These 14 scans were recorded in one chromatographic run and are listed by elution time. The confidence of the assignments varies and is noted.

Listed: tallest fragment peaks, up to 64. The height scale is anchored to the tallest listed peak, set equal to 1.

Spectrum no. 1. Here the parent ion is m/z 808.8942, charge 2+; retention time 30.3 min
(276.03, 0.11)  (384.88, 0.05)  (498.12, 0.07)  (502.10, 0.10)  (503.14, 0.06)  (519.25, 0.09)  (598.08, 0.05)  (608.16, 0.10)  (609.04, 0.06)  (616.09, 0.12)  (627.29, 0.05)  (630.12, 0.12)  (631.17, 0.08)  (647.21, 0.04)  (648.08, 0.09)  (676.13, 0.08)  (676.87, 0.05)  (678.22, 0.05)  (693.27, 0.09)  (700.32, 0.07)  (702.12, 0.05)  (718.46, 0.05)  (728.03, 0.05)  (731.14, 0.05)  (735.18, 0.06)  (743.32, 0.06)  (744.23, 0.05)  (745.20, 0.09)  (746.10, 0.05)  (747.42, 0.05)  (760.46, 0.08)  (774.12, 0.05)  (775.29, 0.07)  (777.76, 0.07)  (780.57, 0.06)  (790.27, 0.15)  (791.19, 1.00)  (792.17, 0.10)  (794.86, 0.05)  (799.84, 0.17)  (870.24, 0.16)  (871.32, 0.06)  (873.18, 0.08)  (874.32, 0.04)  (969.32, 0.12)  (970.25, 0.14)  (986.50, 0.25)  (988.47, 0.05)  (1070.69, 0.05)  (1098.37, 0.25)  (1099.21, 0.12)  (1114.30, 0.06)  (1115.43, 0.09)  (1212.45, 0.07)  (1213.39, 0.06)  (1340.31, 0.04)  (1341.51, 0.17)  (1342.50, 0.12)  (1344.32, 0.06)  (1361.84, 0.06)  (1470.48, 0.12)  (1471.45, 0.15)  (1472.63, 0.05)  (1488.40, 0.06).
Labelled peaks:
mz,ion
276.03,y2 +Q(+0.98)K
519.25,y4 +NE
648.08,y5 +E
498.12,b4
627.29,b5 +E
870.24,b7 +NE
969.32,b8 +V
1098.37,b9 +E
1212.45,b10 +N
1341.51,b11 +E
1470.48,b12 +Q(+0.98)
502.10,y4-NH3
630.12,y5-H2O
799.84,p-H2O^2
871.32,b7 M+1
1099.21,b9 M+1
1213.39,b10 M+1
1342.50,b11 M+1
Candidate sequences: {"VRELENEVENEQ(+0.98)K": 0.85, "VRELENEVEN(+0.98)EQK": 0.10}
Mass error: +3.0 ppm
Measured neutral mass: 1615.774 Da

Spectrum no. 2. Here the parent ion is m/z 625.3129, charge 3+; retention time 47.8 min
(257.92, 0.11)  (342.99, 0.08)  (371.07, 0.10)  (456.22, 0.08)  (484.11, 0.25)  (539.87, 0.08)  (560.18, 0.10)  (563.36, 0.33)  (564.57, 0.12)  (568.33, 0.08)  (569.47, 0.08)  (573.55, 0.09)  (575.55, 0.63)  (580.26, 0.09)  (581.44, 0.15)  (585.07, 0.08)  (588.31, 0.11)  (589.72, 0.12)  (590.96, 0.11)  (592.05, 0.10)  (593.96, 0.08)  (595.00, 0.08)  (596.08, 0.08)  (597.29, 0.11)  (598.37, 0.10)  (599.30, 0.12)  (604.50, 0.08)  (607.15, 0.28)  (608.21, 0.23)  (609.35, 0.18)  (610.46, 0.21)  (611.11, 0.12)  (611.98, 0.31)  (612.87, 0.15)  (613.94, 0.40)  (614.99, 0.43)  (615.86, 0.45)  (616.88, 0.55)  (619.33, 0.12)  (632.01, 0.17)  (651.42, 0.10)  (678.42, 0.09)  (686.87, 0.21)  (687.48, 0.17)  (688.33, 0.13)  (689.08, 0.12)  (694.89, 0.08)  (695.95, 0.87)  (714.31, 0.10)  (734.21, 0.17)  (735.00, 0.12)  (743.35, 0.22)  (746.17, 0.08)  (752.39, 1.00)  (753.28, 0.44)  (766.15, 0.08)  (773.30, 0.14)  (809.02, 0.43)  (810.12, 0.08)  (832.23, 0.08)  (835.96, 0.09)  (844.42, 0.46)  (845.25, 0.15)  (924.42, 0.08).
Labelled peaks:
mz,ion
581.44,y10^2
632.01,y11^2 +T
695.95,y12^2 +Q
752.39,y13^2 +L
809.02,y14^2 +L
539.87,y14^3
844.42,y15^2 +A
563.36,y15^3
257.92,b3 +GEA
371.07,b4 +L
484.11,b5 +L
Candidate sequences: {"GEALLQTPECEIKEEGK": 0.99}
Mass error: +1.6 ppm
Measured neutral mass: 1872.917 Da

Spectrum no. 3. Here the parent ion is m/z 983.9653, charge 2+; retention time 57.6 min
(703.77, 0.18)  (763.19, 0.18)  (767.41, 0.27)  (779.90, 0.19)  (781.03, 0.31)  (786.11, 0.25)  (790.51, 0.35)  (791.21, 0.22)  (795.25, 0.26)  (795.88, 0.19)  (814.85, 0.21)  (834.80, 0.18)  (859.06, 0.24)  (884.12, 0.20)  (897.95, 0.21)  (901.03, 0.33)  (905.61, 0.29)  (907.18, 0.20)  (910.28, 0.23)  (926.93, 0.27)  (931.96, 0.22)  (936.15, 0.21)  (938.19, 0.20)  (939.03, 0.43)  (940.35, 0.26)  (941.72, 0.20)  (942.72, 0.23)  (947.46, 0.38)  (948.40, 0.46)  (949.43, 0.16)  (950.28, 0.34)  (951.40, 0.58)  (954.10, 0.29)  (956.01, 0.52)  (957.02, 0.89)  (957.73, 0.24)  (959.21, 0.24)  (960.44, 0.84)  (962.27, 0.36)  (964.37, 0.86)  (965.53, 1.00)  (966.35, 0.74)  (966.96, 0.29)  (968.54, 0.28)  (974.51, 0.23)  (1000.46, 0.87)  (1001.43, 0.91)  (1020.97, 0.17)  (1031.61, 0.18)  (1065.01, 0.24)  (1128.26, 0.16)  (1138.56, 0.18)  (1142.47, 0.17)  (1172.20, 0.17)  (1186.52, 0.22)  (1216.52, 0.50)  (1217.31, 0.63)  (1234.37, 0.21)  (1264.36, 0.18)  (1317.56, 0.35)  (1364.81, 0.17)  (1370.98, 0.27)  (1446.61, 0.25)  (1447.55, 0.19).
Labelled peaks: no assignments
Candidate sequences: no confident match
Measured neutral mass: 1965.916 Da

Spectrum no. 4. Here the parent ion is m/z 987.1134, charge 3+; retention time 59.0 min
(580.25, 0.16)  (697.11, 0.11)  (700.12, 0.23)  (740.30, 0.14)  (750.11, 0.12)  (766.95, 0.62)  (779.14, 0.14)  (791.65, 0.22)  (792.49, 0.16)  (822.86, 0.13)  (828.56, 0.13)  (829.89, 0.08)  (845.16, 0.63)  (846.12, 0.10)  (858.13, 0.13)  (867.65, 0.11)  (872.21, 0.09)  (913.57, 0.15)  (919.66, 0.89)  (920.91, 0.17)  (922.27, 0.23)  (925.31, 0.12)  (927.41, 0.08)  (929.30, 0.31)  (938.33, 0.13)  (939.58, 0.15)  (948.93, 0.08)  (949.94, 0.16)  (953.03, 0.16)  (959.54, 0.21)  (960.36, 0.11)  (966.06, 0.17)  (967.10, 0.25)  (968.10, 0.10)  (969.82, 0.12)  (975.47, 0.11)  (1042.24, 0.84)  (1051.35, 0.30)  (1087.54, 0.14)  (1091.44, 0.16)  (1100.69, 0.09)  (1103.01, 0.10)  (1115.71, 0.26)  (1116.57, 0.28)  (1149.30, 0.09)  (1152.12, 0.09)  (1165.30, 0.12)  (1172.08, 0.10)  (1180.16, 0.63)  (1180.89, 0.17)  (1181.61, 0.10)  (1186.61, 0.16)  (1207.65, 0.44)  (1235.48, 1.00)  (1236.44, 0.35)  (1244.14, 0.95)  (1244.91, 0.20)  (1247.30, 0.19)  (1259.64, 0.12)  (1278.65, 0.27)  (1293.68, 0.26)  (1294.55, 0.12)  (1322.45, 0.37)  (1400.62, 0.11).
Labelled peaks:
mz,ion
828.56,y15^2
1051.35,y19^2
1115.71,y20^2 +E
1180.16,y21^2 +E
1244.14,y22^2 +Q
1293.68,y23^2 +V
1322.45,y24^2 +G
919.66,y25^3 +L
Candidate sequences: {"AMLGVQEEDGSWSAVTLSNDHNAQNER selected as M+1": 0.40, "AMLGVQEEDGSWSAVTLSN(+0.98)DHNAQNER": 0.20, "AMLGVQEEDGSWSAVTLSNDHN(+0.98)AQNER": 0.15}
Measured neutral mass: 2958.318 Da (M+1 peak)

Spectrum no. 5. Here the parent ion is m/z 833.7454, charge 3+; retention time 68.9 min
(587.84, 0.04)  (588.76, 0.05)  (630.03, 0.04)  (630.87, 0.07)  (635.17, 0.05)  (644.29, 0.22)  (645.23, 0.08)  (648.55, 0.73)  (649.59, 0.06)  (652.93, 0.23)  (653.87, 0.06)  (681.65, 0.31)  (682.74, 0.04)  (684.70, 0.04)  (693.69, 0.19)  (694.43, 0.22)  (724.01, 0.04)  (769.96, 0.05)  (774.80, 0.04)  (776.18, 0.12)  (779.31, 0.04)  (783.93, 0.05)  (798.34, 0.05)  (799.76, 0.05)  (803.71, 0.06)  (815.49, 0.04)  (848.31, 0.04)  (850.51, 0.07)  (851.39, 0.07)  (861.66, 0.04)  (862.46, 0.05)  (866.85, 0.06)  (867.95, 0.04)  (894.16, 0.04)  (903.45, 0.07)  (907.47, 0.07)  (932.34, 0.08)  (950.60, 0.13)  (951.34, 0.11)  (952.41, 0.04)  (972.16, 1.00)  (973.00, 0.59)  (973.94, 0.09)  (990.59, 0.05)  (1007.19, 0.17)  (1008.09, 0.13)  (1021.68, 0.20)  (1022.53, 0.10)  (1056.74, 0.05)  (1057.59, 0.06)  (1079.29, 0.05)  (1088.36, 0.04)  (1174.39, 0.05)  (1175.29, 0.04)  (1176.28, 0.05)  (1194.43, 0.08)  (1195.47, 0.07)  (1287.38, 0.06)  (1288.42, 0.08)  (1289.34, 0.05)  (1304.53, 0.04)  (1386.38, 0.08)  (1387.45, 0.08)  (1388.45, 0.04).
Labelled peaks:
mz,ion
776.18,y7
932.34,y9 +GV
1304.53,y12 +PQF
652.93,y12^2
951.34,b9
1194.43,b11 +GW
783.93,b14^2 +PQF
644.29,y12-NH3^2 or y12-H2O^2
952.41,b9 M+1
Candidate sequences: {"TNHLVTVEGGWPQFGVGAEIC(+57.02)AR selected as M+1": 0.40}
Measured neutral mass: 2498.214 Da (M+1 peak)

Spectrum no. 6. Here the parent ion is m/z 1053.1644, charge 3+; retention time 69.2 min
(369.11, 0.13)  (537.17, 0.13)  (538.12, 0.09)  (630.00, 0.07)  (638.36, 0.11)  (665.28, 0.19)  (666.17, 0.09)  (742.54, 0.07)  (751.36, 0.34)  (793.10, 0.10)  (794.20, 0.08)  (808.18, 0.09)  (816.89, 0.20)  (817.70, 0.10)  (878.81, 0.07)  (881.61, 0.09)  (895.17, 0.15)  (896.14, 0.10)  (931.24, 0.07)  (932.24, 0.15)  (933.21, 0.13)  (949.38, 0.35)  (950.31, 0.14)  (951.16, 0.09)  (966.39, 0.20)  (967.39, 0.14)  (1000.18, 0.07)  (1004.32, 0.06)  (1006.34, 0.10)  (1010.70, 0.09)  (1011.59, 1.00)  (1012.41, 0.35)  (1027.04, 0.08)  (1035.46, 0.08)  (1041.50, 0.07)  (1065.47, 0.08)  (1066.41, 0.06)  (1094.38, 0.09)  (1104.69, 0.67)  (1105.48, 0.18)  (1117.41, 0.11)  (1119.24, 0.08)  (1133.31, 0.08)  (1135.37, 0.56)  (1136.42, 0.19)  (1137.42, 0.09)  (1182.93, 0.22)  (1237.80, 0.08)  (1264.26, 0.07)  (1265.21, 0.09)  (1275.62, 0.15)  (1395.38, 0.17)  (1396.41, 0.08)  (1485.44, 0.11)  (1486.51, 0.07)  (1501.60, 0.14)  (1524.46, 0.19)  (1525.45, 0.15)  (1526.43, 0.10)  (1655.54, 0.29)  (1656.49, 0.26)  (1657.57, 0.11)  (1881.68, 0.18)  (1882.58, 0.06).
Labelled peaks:
mz,ion
369.11,y3 +PPR
537.17,y5 +PA
665.28,y6 +Q
966.39,y9 +ATE
1065.47,y10 +V
1275.62,y12 +PI
638.36,y12^2
1501.60,y14 +PE
751.36,y14^2
816.89,y15^2 +M
881.61,y16^2 +E
1011.59,y18^2 +PY
1104.69,y20^2 +GE
1182.93,y22^2 +GV
1264.26,y23^2 +Y
1485.44,y27^2
793.10,b7
949.38,b9 +GV
1006.34,b10 +G
1135.37,b11 +E
1395.38,b13 +PY
1524.46,b14 +E
1655.54,b15 +M
1881.68,b17 +PE
742.54,y14-H2O^2
931.24,b9-H2O
1117.41,b11-H2O
932.24,b17-H2O^2 or b9-NH3
666.17,y6 M+1
950.31,b9 M+1
967.39,y9 M+1
1066.41,y10 M+1
1136.42,b11 M+1
1396.41,b13 M+1
1525.45,b14 M+1
1656.49,b15 M+1
1882.58,b17 M+1
Candidate sequences: {"VSAENEYGVGEPYEMPEPIVATEQPAPPR selected as M+1": 0.90}
Measured neutral mass: 3156.471 Da (M+1 peak)

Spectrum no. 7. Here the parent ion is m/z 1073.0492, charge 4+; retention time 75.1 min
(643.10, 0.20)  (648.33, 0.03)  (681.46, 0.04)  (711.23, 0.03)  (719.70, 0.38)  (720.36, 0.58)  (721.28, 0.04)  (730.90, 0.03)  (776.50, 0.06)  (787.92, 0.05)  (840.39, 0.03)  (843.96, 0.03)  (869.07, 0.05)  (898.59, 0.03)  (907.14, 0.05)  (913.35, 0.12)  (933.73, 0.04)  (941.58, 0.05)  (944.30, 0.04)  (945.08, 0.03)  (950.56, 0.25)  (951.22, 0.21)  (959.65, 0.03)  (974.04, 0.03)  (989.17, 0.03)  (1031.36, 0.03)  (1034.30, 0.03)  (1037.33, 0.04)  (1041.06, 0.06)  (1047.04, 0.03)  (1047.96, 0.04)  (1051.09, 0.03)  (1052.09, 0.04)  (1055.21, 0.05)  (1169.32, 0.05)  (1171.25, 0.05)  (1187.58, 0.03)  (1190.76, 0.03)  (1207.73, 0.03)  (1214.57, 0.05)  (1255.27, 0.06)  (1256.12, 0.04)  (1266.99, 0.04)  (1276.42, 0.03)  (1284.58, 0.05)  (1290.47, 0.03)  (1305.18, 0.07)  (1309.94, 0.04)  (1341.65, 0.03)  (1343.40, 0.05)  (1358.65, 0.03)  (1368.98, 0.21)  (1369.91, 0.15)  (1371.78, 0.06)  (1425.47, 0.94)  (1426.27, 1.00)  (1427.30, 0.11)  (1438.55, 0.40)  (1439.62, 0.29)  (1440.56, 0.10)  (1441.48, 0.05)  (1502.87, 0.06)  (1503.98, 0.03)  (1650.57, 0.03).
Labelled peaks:
mz,ion
648.33,y6
1187.58,y11
1284.58,y12 +P
643.10,y12^2
1341.65,y13 +G
1438.55,y14 +P
720.36,y14^2
1305.18,b23^2
1368.98,b24^2 +Q
913.35,b24^3
1425.47,b25^2 +I
951.22,b25^3
1502.87,b27^2 +PG
1650.57,b30^2 +PPT
1439.62,y14 M+1
Candidate sequences: {"LQAIHLEGEKEIVIYQ(+0.98)DDLEGDVQIPGPPTNVQASEVSR selected as M+1": 0.75, "LQ(+0.98)AIHLEGEKEIVIYQDDLEGDVQIPGPPTNVQASEVSR selected as M+1": 0.15}
Measured neutral mass: 4288.168 Da (M+1 peak)

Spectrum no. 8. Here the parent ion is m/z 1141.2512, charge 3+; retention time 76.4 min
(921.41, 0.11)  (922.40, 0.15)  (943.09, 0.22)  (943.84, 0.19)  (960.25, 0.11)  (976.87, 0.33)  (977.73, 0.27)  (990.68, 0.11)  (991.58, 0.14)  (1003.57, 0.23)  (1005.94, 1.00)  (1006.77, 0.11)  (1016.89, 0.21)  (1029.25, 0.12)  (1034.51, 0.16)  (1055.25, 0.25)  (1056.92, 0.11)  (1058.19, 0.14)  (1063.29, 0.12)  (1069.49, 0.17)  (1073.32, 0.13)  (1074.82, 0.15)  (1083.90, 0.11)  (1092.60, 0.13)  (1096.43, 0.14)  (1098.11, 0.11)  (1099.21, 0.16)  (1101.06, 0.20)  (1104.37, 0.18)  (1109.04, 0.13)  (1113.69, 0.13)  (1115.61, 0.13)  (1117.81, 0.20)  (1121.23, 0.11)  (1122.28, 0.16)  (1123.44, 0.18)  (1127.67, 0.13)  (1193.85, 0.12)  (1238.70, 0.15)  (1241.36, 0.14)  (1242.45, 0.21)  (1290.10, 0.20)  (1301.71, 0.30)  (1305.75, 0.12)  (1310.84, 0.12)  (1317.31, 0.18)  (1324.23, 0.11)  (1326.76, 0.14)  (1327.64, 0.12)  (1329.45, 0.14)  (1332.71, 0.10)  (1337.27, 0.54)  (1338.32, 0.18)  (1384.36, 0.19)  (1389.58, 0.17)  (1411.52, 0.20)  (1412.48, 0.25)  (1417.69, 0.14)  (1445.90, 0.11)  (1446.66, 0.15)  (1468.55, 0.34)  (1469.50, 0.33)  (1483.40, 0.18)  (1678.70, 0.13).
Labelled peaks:
mz,ion
921.41,y9
1034.51,y10 +L
1301.71,y13 +PGL
976.87,y19^2
1005.94,y20^2 +G
1055.25,y21^2 +V
1411.52,b14
1468.55,b15 +G
960.25,b19^2
1016.89,b20^2 +L
1109.04,b22^2 +SP
1384.36,b28^2
1483.40,b30^2 +PT
1469.50,b15 M+1
Candidate sequences: {"RGC(+57.02)GTPEAEGPLSVGPPPC(+57.02)LSPGLLGPLPTPSPR selected as M+1": 0.40}
Measured neutral mass: 3420.732 Da (M+1 peak)

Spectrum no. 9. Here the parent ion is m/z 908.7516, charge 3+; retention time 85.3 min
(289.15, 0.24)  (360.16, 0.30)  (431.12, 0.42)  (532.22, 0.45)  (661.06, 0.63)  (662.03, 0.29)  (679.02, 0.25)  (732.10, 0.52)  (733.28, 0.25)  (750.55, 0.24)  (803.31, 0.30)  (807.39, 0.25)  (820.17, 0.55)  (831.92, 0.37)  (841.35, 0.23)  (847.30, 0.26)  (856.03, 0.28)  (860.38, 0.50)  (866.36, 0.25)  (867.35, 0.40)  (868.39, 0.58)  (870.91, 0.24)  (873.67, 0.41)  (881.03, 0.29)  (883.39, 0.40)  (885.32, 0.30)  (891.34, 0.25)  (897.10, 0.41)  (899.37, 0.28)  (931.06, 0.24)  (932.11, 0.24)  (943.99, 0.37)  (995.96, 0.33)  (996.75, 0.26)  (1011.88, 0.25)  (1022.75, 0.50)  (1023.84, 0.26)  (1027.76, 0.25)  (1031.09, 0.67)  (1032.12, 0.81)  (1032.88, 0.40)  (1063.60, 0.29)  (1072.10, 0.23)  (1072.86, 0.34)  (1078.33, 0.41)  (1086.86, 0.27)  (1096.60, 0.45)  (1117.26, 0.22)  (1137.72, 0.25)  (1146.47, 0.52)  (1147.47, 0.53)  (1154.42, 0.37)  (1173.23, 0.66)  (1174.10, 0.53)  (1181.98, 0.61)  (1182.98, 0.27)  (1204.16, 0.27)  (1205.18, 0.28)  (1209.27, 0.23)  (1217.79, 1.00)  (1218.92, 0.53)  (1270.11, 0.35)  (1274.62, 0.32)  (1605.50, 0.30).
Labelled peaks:
mz,ion
289.15,y2 +NR
360.16,y3 +A
431.12,y4 +A
532.22,y5 +T
661.06,y6 +E
732.10,y7 +A
860.38,y8 +Q
1117.26,y11 +GAE
1181.98,y21^2
868.39,b15^2
1147.47,b20^2
662.03,y6 M+1
733.28,y7 M+1
Candidate sequences: {"IM(+15.99)TYVSC(+57.02)FYHAFAGAEQAETAANR": 0.90}
Mass error: +8.1 ppm
Measured neutral mass: 2723.233 Da

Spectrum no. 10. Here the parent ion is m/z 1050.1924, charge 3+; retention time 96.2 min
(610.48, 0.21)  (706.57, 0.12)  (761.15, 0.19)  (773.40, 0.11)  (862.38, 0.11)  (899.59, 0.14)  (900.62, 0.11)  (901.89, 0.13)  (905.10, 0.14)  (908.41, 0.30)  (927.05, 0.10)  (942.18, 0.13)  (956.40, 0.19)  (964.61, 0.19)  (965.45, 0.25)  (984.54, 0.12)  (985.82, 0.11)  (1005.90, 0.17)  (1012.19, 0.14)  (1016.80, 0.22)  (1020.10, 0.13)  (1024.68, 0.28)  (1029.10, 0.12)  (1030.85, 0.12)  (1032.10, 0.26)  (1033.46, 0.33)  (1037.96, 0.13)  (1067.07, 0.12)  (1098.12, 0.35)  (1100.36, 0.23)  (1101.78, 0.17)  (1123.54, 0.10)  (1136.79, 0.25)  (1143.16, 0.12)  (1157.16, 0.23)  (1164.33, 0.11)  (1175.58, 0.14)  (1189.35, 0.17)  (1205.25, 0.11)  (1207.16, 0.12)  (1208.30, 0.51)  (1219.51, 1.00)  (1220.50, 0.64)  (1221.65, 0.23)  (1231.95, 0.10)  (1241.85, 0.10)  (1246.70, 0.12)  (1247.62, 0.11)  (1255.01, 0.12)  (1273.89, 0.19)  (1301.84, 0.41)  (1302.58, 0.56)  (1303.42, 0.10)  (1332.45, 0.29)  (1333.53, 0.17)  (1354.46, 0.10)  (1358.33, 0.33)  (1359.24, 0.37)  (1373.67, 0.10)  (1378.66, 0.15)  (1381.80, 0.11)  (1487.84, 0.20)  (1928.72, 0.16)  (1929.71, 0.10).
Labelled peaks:
mz,ion
1024.68,y8
1123.54,y9 +V
1098.12,y19^2
1208.30,y21^2 +GY
1273.89,y22^2 +M
1302.58,y23^2 +G
1301.84,b12
1487.84,b14 +SV
908.41,b17^2 +N(+0.98)NV
965.45,b18^2 +L
1136.79,b21^2 +PVF
1373.67,b25^2
773.40,b8-H2O
1033.46,b10-H2O
899.59,b17-H2O^2
Candidate sequences: {"FDGILGMGYPHISVN(+0.98)NVLPVFDN(+0.98)LMQQK": 0.30, "FDGILGMGYPHISVNN(+0.98)VLPVFDN(+0.98)LMQQK": 0.25, "FDGILGMGYPHISVN(+0.98)NVLPVFDNLMQ(+0.98)QK": 0.05, "FDGILGMGYPHISVN(+0.98)NVLPVFDNLMQQ(+0.98)K": 0.05}
Measured neutral mass: 3147.555 Da

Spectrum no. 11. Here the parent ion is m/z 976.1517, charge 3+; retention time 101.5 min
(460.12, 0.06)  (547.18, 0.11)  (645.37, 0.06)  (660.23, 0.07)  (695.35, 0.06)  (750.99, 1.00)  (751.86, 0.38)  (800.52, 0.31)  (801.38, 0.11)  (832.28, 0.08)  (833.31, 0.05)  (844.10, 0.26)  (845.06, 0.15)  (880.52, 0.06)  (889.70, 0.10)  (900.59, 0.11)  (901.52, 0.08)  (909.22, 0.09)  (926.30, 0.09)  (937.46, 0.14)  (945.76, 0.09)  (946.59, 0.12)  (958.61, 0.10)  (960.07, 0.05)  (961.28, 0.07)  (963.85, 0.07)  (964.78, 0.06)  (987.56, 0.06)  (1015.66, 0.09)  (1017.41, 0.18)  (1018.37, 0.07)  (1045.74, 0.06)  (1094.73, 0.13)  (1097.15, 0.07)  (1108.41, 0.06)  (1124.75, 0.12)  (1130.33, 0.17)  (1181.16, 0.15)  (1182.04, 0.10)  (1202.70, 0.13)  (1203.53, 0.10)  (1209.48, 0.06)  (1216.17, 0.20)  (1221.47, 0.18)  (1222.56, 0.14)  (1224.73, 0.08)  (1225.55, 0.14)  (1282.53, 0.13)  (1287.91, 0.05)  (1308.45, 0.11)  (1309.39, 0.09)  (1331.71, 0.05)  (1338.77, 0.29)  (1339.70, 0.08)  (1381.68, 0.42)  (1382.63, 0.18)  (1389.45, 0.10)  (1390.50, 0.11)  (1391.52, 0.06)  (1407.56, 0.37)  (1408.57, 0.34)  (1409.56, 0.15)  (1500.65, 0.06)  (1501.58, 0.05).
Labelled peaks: no assignments
Candidate sequences: no reliable match
Measured neutral mass: 2925.433 Da

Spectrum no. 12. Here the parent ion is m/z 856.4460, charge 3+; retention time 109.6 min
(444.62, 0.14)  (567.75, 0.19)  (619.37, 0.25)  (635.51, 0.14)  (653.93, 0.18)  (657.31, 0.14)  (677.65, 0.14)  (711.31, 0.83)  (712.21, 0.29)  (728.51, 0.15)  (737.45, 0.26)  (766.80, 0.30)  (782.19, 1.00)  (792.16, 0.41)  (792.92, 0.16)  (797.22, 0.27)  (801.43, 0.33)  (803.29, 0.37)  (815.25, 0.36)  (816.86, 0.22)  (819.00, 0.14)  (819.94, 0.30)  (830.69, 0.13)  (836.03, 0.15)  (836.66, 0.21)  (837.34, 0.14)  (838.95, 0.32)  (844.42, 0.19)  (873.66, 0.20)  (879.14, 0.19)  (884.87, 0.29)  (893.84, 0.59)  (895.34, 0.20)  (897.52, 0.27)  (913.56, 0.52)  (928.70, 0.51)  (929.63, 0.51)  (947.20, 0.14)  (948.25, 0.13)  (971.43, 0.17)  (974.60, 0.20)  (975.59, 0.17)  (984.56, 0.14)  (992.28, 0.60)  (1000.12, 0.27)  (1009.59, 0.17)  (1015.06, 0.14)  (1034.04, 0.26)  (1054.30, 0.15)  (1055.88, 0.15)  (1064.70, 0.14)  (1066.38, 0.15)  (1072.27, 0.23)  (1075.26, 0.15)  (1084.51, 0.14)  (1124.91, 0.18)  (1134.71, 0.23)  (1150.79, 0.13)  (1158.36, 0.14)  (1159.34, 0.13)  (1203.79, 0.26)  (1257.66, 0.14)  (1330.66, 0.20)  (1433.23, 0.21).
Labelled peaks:
mz,ion
711.31,y5
782.19,y6 +A
895.34,y7 +I
1134.71,y10 +PAA
567.75,y10^2
619.37,y11^2 +C
1330.66,b13
801.43,b16^2 +CPA
837.34,b17^2 +A
893.84,b18^2 +I
928.70,b19^2 +A
712.21,y5 M+1
Candidate sequences: {"FGEGLLEAELASLCPAAIAPYYLR": 0.90}
Mass error: +0.8 ppm
Measured neutral mass: 2566.316 Da

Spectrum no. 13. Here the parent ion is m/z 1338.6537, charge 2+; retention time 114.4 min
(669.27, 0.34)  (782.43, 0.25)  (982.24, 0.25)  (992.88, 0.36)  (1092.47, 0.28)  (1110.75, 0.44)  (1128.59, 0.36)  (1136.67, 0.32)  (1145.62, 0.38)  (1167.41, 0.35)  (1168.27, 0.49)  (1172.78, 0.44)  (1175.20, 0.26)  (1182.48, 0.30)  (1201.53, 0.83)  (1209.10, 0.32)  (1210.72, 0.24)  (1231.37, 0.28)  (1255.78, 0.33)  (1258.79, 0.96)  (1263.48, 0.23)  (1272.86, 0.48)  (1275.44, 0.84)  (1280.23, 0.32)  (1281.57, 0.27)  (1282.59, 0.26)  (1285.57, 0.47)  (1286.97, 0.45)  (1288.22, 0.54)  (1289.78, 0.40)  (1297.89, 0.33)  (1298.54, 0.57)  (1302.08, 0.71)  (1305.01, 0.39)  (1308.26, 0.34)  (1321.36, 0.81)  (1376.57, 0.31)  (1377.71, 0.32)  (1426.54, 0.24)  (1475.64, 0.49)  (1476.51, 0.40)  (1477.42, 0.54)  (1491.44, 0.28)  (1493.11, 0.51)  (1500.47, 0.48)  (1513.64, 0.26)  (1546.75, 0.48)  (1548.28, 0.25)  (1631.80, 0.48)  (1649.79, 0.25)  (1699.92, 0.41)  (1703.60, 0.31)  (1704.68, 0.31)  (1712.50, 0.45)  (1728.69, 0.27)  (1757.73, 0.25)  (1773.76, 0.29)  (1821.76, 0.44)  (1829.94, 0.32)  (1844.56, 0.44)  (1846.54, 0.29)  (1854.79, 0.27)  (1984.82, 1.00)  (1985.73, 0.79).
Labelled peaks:
mz,ion
669.27,y5
782.43,y6 +I
1128.59,y9 +QAF
1275.44,y10 +F
1376.57,y11 +T
1475.64,y12 +V
1631.80,y14 +GV
1773.76,y16 +AA
1984.82,y18 +PN
992.88,y18^2
982.24,y8-H2O
1182.48,b12-H2O
1728.69,b17-H2O
1281.57,b13-H2O or y23^2
1377.71,y11 M+1
1476.51,y12 M+1
1985.73,y18 M+1
Candidate sequences: {"IMTMVDPNAAGVVTFQAFIDFMTR selected as M+1": 0.85}
Measured neutral mass: 2675.293 Da (M+1 peak)

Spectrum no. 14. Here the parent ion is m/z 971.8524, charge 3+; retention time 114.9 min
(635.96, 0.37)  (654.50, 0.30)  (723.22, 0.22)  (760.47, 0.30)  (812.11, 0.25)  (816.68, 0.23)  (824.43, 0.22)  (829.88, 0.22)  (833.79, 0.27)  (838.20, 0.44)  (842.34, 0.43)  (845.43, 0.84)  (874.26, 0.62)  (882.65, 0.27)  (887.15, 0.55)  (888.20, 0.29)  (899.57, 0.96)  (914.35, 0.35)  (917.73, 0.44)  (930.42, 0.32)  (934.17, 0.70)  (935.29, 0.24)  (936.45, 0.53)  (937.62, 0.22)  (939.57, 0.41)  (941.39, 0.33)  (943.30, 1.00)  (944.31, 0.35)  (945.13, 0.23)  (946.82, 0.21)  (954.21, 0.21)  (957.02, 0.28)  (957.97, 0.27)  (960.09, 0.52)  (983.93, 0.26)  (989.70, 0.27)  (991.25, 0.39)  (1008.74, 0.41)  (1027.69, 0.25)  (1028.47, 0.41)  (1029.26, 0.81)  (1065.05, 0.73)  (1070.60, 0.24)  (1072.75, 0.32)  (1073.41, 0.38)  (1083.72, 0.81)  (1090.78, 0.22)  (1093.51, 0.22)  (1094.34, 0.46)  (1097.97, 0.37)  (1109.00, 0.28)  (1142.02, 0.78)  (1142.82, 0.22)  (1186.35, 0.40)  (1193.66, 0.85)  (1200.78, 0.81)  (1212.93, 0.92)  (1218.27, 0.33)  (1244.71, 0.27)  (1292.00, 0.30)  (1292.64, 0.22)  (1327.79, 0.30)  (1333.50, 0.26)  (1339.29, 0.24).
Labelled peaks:
mz,ion
1028.47,y10
991.25,b9
829.88,b17^2
887.15,b19^2 +GG
943.30,b20^2 +L
1186.35,b25^2
1292.00,b27^2 +LV
1327.79,b28^2 +A
983.93,b21-H2O^2
Candidate sequences: {"VAGMLQN(+0.98)FEGNAVAAIAGGLVDAEALVALK": 0.20, "VAGMLQ(+0.98)NFEGNAVAAIAGGLVDAEALVALK": 0.20, "VAGMLQNFEGN(+0.98)AVAAIAGGLVDAEALVALK": 0.10, "DNLEWLARATNWAKFTATASLGVIHK": 0.10}
Measured neutral mass: 2912.535 Da

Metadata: Peptides were generated by digestion with trypsin. Tandem mass spectra were obtained by CID. The fragment scans are low resolution (about ±0.5 m/z).